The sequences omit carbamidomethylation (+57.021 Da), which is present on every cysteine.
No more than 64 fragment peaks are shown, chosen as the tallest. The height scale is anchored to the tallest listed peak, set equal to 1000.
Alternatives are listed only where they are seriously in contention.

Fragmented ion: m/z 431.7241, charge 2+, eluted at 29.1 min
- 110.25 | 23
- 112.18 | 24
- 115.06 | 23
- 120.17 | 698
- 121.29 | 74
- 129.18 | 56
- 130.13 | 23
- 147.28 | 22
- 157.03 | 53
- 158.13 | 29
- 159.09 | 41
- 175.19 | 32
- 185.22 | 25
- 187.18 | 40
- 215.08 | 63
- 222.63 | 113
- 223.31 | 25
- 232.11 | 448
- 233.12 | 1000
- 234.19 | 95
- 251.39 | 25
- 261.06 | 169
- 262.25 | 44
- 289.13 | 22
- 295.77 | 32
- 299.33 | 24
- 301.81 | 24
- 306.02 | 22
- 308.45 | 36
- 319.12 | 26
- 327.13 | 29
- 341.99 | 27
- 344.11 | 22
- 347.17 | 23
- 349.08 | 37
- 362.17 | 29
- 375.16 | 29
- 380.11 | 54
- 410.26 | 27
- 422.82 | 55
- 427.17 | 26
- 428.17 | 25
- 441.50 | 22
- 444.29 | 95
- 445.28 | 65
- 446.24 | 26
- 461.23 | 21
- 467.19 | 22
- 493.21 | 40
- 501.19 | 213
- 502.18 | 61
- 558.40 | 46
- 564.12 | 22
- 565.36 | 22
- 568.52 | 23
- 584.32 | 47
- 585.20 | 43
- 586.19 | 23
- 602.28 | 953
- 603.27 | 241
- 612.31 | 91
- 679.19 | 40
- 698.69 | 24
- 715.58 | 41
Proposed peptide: FITGPDGR
Probability correct: 99%
Modifications: none
Formula: C38H59N11O12
Theoretical neutral mass: 861.4345 Da
Precursor mass error: -0.9 ppm
Backbone bonds with an ion: 6 of 7
Interpreted peaks: 233.12 = a(2), 602.28 = y(6), 232.11 = y(2), 603.27 = y(6) 13C, 501.19 = y(5), 261.06 = b(2), 222.63 = y(4)++, 444.29 = y(4), 502.18 = y(5) 13C, 584.32 = y(6)-H2O, 175.19 = y(1), 362.17 = b(3), 347.17 = y(3), 344.11 = b(3)-H2O

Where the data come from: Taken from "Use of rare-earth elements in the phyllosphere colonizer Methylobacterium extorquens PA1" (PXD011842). Source organism: Methylorubrum extorquens PA1. Proteins were subjected to digestion with trypsin. How were the spectra acquired? On Orbitrap Fusion, using HCD. Fragment masses are of low resolution, good to about 0.5 m/z.